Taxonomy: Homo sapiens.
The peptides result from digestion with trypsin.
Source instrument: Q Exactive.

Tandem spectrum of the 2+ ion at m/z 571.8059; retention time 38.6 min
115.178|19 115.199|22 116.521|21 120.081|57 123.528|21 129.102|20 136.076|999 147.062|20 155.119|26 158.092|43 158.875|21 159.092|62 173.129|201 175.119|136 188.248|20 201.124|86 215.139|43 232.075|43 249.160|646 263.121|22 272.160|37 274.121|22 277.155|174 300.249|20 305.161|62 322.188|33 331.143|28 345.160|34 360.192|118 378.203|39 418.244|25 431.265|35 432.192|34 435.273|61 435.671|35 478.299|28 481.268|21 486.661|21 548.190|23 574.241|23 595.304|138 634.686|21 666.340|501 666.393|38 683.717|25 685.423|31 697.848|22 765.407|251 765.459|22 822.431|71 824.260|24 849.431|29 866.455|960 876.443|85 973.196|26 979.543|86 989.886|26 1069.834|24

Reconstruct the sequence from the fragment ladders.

Taking the precursor at m/z 571.8059 with its charge of 2+, we get a neutral mass of 1141.597 Da.

Starting from water plus a proton (19.018), the y series reads from the C-terminus:
y1 175.119: +156.101 = R
y2 322.188: +147.069 = F
y3 435.273: +113.085 = L/I
y4 595.304: +160.031 = C(+57.02)
y5 666.340: +71.036 = A
y6 765.407: +99.067 = V
y7 866.455: +101.048 = T
y8 979.543: +113.088 = L/I
The last y ion falls 163.06 short of MH+, which corresponds to Y

Series: b; read from: N-terminus; start: a proton (1.007):
b2 277.155: +276.148 = a gap, perhaps L/I + Y
b3 378.203: +101.048 = T

We match the spectrum to YLTVAC[Carbamidomethyl]IFR, calculated mass 1141.595 Da. These steps cannot tell L from I.

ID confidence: firm
Peak identities: 120.08 -> immonium F | 136.08 -> immonium Y | 158.09 -> y1-NH3+ | 173.13 -> int. TV-CO | 175.12 -> y1+ | 201.12 -> int. TV | 215.14 -> int. LT | 232.08 -> int. AC[Carbamidomethyl] | 249.16 -> a2+ | 272.16 -> int. TVA | 274.12 -> int. C[Carbamidomethyl]I | 277.16 -> b2+ | 305.16 -> y2-NH3+ | 322.19 -> y2+ | 331.14 -> int. VAC[Carbamidomethyl] | 345.16 -> int. AC[Carbamidomethyl]I | 360.19 -> b3-H2O+ | 378.20 -> b3+ | 418.24 -> y3-NH3+ | 432.19 -> int. TVAC[Carbamidomethyl] | 435.27 -> y3+ | 481.27 -> y8-H2O++ | 595.30 -> y4+ | 666.34 -> y5+ | 765.41 -> y6+ | 849.43 -> y7-NH3+ | 866.46 -> y7+ | 979.54 -> y8+